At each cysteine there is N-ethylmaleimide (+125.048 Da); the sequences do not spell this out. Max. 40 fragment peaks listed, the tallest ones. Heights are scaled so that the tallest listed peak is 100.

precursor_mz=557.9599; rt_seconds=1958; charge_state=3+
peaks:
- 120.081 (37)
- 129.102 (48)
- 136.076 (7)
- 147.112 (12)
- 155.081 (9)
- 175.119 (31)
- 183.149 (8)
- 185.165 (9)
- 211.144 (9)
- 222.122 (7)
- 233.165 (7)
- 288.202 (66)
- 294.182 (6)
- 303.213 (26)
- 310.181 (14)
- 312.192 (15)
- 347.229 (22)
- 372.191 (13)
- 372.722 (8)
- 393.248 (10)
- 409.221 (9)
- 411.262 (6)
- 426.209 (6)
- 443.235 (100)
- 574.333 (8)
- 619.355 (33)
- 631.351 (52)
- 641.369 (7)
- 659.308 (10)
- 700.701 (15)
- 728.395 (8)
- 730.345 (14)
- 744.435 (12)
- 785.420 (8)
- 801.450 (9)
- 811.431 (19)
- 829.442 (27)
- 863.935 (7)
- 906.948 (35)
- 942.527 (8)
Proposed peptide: IRELESTIATDPGNR (almost certain, 99%)
PTMs: none
Elemental formula: C69H118N22O26
Calculated mass: 1670.8588 Da
Error: -0.5 ppm
Explained intensity: 33%
Observed mass: 1670.858 Da
Ions assigned: y1 +R 175.119, y4 +PGN 443.235, y4^2+ 222.122, y6 +TD 659.308, y7 +A 730.345, b5 641.369, b6 +S 728.395, b7 +T 829.442, b8 +I 942.527, y4-NH3 426.209, b7-H2O 811.431, a7 801.450

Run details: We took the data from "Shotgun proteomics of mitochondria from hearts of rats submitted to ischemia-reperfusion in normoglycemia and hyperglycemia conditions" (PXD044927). Sample origin: Rattus norvegicus. Sample conditions: material: cardiac mitochondria; treatment: ex vivo ischemia-reperfusion; medium: hyperglycemic Krebs-Henseleit buffer. Proteins were proteolysed with trypsin. Data acquired on Q Exactive HF.